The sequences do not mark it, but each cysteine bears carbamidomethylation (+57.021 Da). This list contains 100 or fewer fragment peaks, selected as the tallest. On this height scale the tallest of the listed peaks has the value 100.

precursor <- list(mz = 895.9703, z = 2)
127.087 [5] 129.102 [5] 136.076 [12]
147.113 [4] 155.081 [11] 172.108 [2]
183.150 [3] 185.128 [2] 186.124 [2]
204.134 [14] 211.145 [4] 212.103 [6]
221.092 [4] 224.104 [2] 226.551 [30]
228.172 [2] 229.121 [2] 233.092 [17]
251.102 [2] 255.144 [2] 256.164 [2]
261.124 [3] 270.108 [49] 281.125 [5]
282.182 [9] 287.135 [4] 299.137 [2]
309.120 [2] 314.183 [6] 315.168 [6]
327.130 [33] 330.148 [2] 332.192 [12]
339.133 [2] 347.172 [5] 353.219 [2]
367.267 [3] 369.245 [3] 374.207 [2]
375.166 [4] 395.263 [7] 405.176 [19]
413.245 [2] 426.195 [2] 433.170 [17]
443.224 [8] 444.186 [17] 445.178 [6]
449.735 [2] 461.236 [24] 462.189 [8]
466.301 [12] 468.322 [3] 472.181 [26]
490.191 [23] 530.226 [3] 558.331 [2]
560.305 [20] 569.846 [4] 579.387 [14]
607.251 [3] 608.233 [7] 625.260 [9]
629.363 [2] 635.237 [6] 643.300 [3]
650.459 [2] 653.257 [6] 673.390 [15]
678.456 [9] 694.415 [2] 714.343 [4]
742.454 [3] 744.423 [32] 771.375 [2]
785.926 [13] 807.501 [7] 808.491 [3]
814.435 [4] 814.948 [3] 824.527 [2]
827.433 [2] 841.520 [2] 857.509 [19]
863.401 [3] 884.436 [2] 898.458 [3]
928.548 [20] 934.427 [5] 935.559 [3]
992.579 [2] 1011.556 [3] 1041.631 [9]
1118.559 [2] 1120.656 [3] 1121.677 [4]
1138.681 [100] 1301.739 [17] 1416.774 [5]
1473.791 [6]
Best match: YGPGDYPLAIALVEQGK
Confidence in the match: very high, 99%
Modifications: none | Calculated monoisotopic mass: 1789.9251 Da | Precursor error: +0.6 ppm | Share of listed intensity explained: 73% | Bonds covered: 16 of 16 | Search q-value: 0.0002 | Observed mass: 1789.926 Da
Peak labels: 127.09 = GP-CO internal | 129.10 = y1-H2O | 136.08 = imm. Y | 147.11 = y1 | 155.08 = GP internal | 183.15 = PL-CO internal | 185.13 = LA internal | 186.12 = y2-H2O | 204.13 = y2 | 211.15 = PL internal | 212.10 = GPG internal | 221.09 = b2 | 256.16 = AIA internal | 261.12 = YP internal | 270.11 = PGD internal | 282.18 = PLA internal | 314.18 = y3-H2O | 315.17 = y3-NH3 | 327.13 = GPGD internal | 332.19 = y3 | 347.17 = a4 | 374.21 = YPL internal | 375.17 = b4 | 395.26 = PLAI internal | 433.17 = PGDY internal | 443.22 = y4-H2O | 461.24 = y4 | 466.30 = PLAIA internal | 472.18 = b5-H2O | 490.19 = b5 | 530.23 = PGDYP internal | 560.31 = y5 | 569.85 = y11(2+) | 579.39 = PLAIAL internal | 625.26 = a6 | 653.26 = b6 | 673.39 = y6 | 744.42 = y7 | 785.93 = y15(2+) | 814.44 = y16(2+) | 857.51 = y8 | 863.40 = b8 | 928.55 = y9 | 934.43 = b9 | 1041.63 = y10 | 1118.56 = b11 | 1138.68 = y11 | 1301.74 = y12 | 1416.77 = y13 | 1473.79 = y14

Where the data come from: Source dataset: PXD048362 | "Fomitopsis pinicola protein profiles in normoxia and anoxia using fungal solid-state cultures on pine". Sample species: Fomitopsis pinicola. Digest: trypsin. The data come from Orbitrap Exploris 480.